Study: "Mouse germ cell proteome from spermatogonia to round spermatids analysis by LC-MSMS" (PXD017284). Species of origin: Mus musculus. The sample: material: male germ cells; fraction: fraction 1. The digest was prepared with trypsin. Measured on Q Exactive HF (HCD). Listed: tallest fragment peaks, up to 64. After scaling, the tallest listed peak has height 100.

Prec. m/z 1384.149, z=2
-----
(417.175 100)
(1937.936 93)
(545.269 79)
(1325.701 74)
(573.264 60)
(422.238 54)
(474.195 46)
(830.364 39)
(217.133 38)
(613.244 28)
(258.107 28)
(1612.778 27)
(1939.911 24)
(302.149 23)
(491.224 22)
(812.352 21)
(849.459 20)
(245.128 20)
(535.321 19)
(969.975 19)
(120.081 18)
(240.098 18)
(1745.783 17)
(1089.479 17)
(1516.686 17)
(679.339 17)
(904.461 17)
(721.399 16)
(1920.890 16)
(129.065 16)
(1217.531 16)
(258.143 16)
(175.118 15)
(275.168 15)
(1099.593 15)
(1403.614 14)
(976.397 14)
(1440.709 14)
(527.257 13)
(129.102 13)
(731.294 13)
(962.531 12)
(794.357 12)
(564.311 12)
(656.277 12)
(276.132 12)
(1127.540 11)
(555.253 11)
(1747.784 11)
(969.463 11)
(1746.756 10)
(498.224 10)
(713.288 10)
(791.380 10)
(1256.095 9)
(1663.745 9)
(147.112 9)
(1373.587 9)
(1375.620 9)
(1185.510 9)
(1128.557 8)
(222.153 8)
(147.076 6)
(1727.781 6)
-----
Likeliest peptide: EQPFGDGVPLDGDDPEHIQWIFQK, almost certain, 99%
Mods: none
Monoisotopic mass: 2766.2926 Da
Explained intensity: 67%
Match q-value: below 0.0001
Organism: Mus musculus
Measured neutral mass: 2766.283 Da
Order not fixed by the main ion series: E1-Q2, P3-G7, P9-L10, G12-D13, P15-E16
Assigned peaks:
417.175 internal-PFGD
1937.936 y16
1325.701 y10
573.264 internal-PFGDGV
422.238 y3
474.195 internal-PFGDG
830.364 b8
217.133 internal-PF-CO
613.244 internal-PLDGDD
258.107 b2
1612.778 y13
302.149 internal-PFG
812.352 b8-H2O
849.459 y6
245.128 internal-PF
535.321 y4
120.081 imm(F)
240.098 b2-H2O
721.399 y5
1920.890 y16-NH3
258.143 y2-NH3
275.168 y2
1099.593 y8
1440.709 y11
129.102 y1-H2O
731.294 b7
962.531 y7
656.277 b6-H2O
276.132 internal-FQ
969.463 y16^2
713.288 b7-H2O
791.380 internal-PEHIQW
147.112 y1
1375.620 prec-NH3^2
1727.781 y14